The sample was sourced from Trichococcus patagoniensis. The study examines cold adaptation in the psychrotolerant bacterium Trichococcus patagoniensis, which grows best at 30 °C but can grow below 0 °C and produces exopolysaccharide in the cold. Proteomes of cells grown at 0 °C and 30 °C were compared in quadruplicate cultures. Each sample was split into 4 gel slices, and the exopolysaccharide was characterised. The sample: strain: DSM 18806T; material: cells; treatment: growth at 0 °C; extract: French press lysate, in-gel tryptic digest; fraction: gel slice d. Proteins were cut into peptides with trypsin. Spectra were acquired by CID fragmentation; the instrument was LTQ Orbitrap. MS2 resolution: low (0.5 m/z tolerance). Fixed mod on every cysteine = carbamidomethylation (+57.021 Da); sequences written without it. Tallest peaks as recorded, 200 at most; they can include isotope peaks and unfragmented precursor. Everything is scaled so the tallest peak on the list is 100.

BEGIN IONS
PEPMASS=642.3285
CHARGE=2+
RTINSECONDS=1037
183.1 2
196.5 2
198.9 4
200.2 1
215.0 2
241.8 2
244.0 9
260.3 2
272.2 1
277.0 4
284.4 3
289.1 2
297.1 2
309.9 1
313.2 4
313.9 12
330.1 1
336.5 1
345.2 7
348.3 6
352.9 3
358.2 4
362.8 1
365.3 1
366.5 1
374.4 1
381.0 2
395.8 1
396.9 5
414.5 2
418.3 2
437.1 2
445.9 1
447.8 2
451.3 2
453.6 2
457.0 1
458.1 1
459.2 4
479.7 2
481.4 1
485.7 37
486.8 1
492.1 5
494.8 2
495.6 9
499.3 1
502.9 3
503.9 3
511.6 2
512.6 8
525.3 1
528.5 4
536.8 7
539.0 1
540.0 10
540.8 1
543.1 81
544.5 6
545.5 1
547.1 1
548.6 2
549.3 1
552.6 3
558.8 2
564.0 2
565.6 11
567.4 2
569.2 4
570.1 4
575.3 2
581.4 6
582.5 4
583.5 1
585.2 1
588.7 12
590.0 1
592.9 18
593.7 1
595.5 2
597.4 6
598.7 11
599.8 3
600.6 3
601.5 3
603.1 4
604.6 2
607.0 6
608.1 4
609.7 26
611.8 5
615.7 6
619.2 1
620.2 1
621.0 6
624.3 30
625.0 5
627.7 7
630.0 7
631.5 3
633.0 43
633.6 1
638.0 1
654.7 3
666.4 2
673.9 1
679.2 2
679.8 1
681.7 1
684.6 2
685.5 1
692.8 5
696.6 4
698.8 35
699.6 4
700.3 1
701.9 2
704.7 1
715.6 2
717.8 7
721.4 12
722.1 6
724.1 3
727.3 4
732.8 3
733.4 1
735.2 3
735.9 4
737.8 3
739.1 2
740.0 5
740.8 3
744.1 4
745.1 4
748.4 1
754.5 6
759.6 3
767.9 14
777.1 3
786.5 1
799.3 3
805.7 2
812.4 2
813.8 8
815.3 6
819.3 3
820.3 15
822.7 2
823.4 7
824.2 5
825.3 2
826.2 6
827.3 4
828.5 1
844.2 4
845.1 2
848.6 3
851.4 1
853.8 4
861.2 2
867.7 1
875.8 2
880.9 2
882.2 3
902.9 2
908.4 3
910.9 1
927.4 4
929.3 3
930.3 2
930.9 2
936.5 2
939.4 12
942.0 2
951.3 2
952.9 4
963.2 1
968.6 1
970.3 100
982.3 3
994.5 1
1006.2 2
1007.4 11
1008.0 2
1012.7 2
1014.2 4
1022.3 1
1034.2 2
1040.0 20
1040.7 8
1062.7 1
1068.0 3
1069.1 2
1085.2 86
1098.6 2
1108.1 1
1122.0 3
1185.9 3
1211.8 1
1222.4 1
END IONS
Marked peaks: 198.9 b2, 244.0 y2, 313.9 b3, 345.2 y3, 485.7 y9(2+), 540.0 b5, 540.8 b5 13C, 543.1 y10(2+), 592.9 y11(2+), 633.0 parent-H2O(2+), 826.2 b8, 827.3 b8 13C, 939.4 b9, 970.3 y9, 1085.2 y10
Candidate: VVDPEGNDITPK
Estimated probability: 99%
Other contenders: -
Formula: C55H90N14O21; Mass error: +1.5 ppm; Matched intensity: 39%; Cleavages seen: 7 of 11; Neutral mass: 1282.642 Da